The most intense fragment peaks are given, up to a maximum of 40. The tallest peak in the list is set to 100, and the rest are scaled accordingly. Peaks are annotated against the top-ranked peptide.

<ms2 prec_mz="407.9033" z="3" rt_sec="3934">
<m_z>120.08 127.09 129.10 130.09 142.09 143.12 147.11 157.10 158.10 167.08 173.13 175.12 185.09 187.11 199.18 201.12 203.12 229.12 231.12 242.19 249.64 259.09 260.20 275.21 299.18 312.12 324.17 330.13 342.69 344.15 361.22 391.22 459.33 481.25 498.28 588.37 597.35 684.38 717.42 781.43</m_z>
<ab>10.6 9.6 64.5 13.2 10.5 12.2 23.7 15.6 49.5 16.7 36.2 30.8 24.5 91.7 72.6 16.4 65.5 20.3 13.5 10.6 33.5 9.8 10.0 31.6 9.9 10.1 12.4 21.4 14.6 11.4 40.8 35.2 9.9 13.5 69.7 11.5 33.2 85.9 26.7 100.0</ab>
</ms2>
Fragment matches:
* 175.12 = y1 +R
* 361.22 = y3 +SV
* 498.28 = y4 +H
* 249.64 = y4 2+
* 597.35 = y5 +V
* 299.18 = y5 2+
* 684.38 = y6 +S
* 342.69 = y6 2+
* 781.43 = y7 +P
* 391.22 = y7 2+
* 481.25 = y4-NH3
* 199.18 = a2
* 157.10 = PS-CO internal
* 167.08 = PS-H2O internal
* 185.09 = PS internal
* 187.11 = SV internal
* 201.12 = ID-CO internal
* 229.12 = ID internal
* 324.17 = SVH internal
Peptide call: LIDVPSVHSVR
ID confidence: 0.99
Competing matches: none close
Error: +0.3 ppm
Organism: Fusobacterium nucleatum
Precursor neutral mass: 1220.688 Da

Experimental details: Sample from Fusobacterium nucleatum subsp. nucleatum ATCC 23726. Sample details: strain: ATCC 23726; material: cells; genome: NZ_CP028109.1. The protease used was trypsin. Fragmentation was carried out by HCD, with Orbitrap Fusion as the instrument.